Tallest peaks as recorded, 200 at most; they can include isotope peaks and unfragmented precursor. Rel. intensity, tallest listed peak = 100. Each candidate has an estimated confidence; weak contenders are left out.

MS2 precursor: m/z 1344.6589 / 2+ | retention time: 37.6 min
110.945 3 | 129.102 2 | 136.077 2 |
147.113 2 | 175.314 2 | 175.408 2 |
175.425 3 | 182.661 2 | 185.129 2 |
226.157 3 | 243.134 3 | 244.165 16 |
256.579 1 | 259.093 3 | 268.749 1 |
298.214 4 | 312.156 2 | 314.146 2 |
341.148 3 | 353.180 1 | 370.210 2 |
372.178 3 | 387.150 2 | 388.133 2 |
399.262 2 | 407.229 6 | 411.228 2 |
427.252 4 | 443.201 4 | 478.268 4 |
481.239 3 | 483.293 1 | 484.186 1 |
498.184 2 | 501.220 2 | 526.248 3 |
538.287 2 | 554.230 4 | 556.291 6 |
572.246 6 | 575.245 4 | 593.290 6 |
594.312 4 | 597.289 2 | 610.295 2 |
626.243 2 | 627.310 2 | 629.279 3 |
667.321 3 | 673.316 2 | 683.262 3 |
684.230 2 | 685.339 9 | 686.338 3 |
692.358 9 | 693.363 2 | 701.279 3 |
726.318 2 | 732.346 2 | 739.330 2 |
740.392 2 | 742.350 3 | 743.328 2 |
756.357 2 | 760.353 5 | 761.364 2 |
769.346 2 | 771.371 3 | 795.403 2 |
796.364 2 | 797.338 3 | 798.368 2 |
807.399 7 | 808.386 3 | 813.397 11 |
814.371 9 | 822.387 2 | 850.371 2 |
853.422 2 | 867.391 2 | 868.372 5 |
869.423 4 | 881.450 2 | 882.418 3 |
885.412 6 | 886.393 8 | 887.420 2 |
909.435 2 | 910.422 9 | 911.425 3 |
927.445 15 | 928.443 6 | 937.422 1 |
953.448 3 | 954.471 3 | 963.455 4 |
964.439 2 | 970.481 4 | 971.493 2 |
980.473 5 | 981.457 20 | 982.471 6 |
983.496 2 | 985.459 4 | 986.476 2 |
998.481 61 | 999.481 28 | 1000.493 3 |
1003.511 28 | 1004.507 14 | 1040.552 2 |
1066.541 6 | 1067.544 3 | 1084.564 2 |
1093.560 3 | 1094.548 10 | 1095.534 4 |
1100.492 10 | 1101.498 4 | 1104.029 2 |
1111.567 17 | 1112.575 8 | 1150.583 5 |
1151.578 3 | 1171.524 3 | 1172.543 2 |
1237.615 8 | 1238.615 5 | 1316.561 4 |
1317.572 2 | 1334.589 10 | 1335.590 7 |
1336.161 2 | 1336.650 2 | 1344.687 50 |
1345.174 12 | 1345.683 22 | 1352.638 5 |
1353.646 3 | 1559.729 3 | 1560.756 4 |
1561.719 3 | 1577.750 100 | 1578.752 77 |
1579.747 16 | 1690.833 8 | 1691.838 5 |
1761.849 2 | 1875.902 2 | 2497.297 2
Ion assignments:
1577.750	y14
1578.752	y14 M+1
998.481	b9
999.481	b9 M+1
1003.511	y9
981.457	b9-NH3
1111.567	b10
1579.747	y14 M+2
244.165	y2
927.445	b8
1004.507	y9 M+1
813.397	b7
1094.548	b10-NH3
692.358	y6
910.422	b8-NH3
685.339	b6
1237.615	y11
1690.833	y15
1112.575	b10 M+1
807.399	y7
556.291	b5
593.290	y5
928.443	b8 M+1
407.229	y3
980.473	b9-H2O
1150.583	y10
1352.638	y12
1238.615	y11 M+1
1691.838	y15 M+1
427.252	b4
575.245	internal PQDSF
478.268	y4
298.214	b3
970.481	a9
1559.729	y14-H2O
526.248	internal PVDVD
372.178	internal LEE
1151.578	y10 M+1
259.093	internal EE
686.338	b6 M+1
341.148	internal PQD
243.134	internal LE
1000.493	b9 M+2
911.425	b8-NH3 M+1
667.321	b6-H2O
226.157	y2-H2O
1093.560	b10-H2O
1353.646	y12 M+1
1761.849	y16
1336.161	precursor-NH3++
909.435	b8-H2O
796.364	b7-NH3
597.289	internal PVDVDA
1875.902	y17
185.129	b2
147.113	y1
732.346	y13-NH3++
129.102	y1-H2O
986.476	y9-NH3
387.150	internal EEQ
795.403	b7-H2O
693.363	y6 M+1
388.133	internal EEE
971.493	a9 M+1
399.262	a4
501.220	internal LEEE
136.077	imm(Y)
538.287	b5-H2O
312.156	internal PVD
881.450	y16++
314.146	internal QNA
Peptide: ALLEEEQNAIPQDSFPVDVDAYPK
P(correct): 99%
Calculated monoisotopic mass: 2687.2966 Da | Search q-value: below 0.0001 | Source protein: Ferredoxin--nitrite reductase (Celly_1972, F0RD93) | Observed mass: 2687.303 Da | Order not fixed by the main ion series: A1-L2, P11-Q12, P16-V17

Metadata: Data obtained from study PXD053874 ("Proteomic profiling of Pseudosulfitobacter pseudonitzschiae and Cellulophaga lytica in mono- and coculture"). Organisms in this study: Cellulophaga lytica and Pseudosulfitobacter pseudonitzschiae. Conditions of this sample: material: cells from agar colonies; medium: RMAR agar (1.2% agar). Protease: trypsin. Instrument: Orbitrap Exploris 480 (fragmentation by HCD).